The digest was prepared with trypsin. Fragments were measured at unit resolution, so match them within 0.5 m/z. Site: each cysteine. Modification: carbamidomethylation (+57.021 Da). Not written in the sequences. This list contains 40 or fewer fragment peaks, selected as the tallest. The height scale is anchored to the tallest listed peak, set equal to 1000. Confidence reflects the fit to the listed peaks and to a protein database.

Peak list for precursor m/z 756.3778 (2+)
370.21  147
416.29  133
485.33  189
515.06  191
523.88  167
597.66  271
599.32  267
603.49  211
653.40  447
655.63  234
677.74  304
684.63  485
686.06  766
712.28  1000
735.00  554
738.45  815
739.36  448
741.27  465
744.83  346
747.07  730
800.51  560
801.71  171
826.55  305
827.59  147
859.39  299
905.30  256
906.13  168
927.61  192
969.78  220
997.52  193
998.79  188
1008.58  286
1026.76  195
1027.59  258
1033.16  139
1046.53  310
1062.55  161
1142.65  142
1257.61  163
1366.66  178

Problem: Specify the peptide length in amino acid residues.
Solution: Length: 13 residues.

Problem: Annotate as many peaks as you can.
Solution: 653.40: y6, 800.51: y7 +F, 1027.59: y9 +NL, 1142.65: y10 +D, 1257.61: y11 +D, 686.06: y12++ +L, 370.21: b3 +[+26.0157]-DLD, 485.33: b4 +D, 599.32: b5 +N, 712.28: b6 +L, 859.39: b7 +F, 747.07: precursor-H2O++, 801.71: y7 iso1

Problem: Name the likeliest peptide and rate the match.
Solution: [+26.0157]-DLDDNLFGQHLAK
Probability: 0.85

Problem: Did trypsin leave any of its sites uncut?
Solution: None were missed.

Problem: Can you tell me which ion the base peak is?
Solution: m/z 712.28 is labelled b6, which refers to the first 6 residues (DLDDNL), charge 1+.